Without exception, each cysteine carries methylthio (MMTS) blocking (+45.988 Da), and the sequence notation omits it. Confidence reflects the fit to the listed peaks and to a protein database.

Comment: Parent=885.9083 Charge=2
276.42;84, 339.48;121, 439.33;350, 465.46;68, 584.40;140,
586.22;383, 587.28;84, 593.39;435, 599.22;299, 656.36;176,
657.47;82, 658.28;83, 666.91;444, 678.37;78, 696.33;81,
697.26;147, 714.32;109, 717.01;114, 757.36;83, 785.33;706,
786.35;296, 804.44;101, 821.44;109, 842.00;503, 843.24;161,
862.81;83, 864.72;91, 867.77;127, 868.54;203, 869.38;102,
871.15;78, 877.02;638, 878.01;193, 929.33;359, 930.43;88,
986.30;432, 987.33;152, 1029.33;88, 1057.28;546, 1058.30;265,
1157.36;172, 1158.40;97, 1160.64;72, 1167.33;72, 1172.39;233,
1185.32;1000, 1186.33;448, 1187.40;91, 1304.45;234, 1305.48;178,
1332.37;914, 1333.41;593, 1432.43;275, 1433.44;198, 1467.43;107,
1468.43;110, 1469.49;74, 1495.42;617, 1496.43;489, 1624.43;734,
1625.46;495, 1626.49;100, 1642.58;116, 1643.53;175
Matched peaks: 439.33 y3 | 586.22 y4 | 714.32 y5 | 929.33 y7 | 986.30 y8 | 1172.39 y10 | 1432.43 y12 | 717.01 y12^2+ | 599.22 b5 | 656.36 b6 | 785.33 b7 | 1057.28 b10 | 1185.32 b11 | 593.39 b11^2+ | 1332.37 b12 | 666.91 b12^2+ | 1495.42 b13 | 1624.43 b14 | 697.26 y5-NH3 | 1642.58 y14-NH3 | 821.44 y14-H2O^2+ | 1167.33 b11-H2O | 1029.33 a10 | 1157.36 a11 | 1304.45 a12 | 842.00 y6 or b8 | 877.02 precursor-H2O^2+ | 587.28 y4 isotope | 657.47 b6 isotope | 786.35 b7 isotope | 930.43 y7 isotope | 987.33 y8 isotope | 1058.30 b10 isotope | 1186.33 b11 isotope | 1333.41 b12 isotope | 1433.44 y12 isotope | 1496.43 b13 isotope | 1625.46 b14 isotope
Top hit: [Gln->pyro-Glu]-QARPYGEGSQQFYEK
Confidence: 99%
Mods: cyclisation to pyroglutamate on the N-terminus
Monoisotopic mass: 1769.8009 Da
Matched intensity: 82%
Backbone bonds with an ion: 10 of 14
Organism: Bemisia tabaci
Precursor neutral mass: 1769.802 Da
Order taken from the database: Q1-R3, P4-Y5, S9-Q10

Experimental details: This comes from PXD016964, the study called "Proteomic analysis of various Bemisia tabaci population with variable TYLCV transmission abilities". Sample source (organism): Bemisia tabaci. The protease used was trypsin. Acquisition was done on LTQ Orbitrap Velos. MS2 resolution: low (0.5 m/z tolerance).